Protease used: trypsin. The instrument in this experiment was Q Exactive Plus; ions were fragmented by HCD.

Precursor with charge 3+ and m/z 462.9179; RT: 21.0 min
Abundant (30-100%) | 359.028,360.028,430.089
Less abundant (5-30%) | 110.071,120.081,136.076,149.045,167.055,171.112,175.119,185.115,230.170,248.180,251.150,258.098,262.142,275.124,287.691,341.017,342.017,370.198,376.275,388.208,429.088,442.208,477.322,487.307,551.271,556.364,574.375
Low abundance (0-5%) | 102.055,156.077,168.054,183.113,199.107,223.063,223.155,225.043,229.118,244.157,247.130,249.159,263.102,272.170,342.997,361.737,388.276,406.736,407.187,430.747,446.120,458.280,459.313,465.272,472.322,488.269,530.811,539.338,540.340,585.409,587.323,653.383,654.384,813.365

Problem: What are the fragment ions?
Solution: 376.275 y1, 477.322 y2, 574.375 y3, 287.691 y3++, 275.124 b2, 388.208 b3, 551.271 b4, 813.365 b6, 407.187 b6++, 459.313 y2-H2O, 556.364 y3-H2O, 370.198 b3-H2O, 247.130 a2, 110.071 H immonium, 120.081 F immonium, 136.076 Y immonium, 230.170 whole tag

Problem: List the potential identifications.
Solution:
- HHLYFDPTK[TMT6plex] (99%)